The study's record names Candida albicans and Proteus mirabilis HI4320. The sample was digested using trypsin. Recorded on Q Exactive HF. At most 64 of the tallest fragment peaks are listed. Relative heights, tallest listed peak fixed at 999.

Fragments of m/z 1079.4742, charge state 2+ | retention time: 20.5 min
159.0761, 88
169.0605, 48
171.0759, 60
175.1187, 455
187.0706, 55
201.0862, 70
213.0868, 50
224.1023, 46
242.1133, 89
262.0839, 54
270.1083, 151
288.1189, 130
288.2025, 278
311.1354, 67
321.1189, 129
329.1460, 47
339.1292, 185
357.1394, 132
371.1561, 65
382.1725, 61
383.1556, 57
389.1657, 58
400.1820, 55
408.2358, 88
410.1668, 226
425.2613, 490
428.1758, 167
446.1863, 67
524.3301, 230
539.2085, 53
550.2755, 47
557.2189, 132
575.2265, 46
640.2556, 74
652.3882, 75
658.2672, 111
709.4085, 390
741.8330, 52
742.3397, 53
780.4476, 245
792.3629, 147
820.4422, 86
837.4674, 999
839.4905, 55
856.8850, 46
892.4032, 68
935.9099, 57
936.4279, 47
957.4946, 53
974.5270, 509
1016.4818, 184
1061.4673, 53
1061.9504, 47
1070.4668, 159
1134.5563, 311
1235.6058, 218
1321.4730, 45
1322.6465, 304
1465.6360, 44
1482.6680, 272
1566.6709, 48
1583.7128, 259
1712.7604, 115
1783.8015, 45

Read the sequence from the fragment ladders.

The precursor at m/z 1079.4742 with charge 2+ has a neutral mass of 2156.934 Da.

The y series goes from the C-terminus, and its starting value is water plus a proton (19.018):
y1 175.1187: +156.1009 = R
y2 288.2025: +113.0838 = L/I
y3 425.2613: +137.0588 = H
y4 524.3301: +99.0688 = V
y5 652.3882: +128.0581 = Q
y6 709.4085: +57.0203 = G
y7 780.4476: +71.0391 = A
y8 837.4674: +57.0198 = G
y9 974.5270: +137.0596 = H
y10 1134.5563: +160.0293 = C(+57.02)
y11 1235.6058: +101.0495 = T
y12 1322.6465: +87.0407 = S
y13 1482.6680: +160.0215 = C(+57.02)
y14 1583.7128: +101.0448 = T
y15 1712.7604: +129.0476 = E
y16 1783.8015: +71.0411 = A
Last y ion to MH+: 374.14 = an open gap

Start at 1.007 (a proton) and follow the b series from the N-terminus:
b? 187.0706: +186.0633 = a gap that could be W, or A + D, or E + G
b? 288.1189: +101.0483 = T
b? 446.1863: +158.0674 = a gap that could be A + S, or G + T
b? 575.2265: +129.0402 = E
b? 1321.4730: +746.2465 = an open gap

From b 288.1189, y 1783.8015 and the neutral mass: 87.03 = S

What the steps support is <gap 186.0633>TSAETC[Carbamidomethyl]STC[Carbamidomethyl]HGAGQVHLR; they leave the rest open. Any L could be I.

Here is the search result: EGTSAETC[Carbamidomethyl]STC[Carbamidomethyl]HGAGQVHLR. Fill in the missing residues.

EG accounts for the 186.0633 gap (calc. 186.064).
Peptide mass: 2156.933 Da (calculated).

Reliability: 99%
Peak identities: a2 at 159.0761 | b2-H2O at 169.0605 | y1 at 175.1187 | b2 at 187.0706 | AE internal at 201.0862 | TC[Carbamidomethyl] internal at 262.0839 | b3-H2O at 270.1083 | b3 at 288.1189 | y2 at 288.2025 | b4-H2O at 357.1394 | TSAE internal at 389.1657 | y3-NH3 at 408.2358 | y3 at 425.2613 | b5-H2O at 428.1758 | b5 at 446.1863 | y4 at 524.3301 | b6-H2O at 557.2189 | b6 at 575.2265 | y5 at 652.3882 | b7-H2O at 658.2672 | y6 at 709.4085 | y13++ at 741.8330 | y13++ iso1 at 742.3397 | y7 at 780.4476 | y14++ at 792.3629 | y8-NH3 at 820.4422 | y8 at 837.4674 | y15++ at 856.8850 | y16++ at 892.4032 | y17++ at 935.9099 | y9-NH3 at 957.4946 | y9 at 974.5270 | precursor-H2O++ at 1070.4668 | y10 at 1134.5563 | y11 at 1235.6058 | b12 at 1321.4730 | y12 at 1322.6465 | y13-NH3 at 1465.6360 | y13 at 1482.6680 | y14 at 1583.7128 | y15 at 1712.7604 | y16 at 1783.8015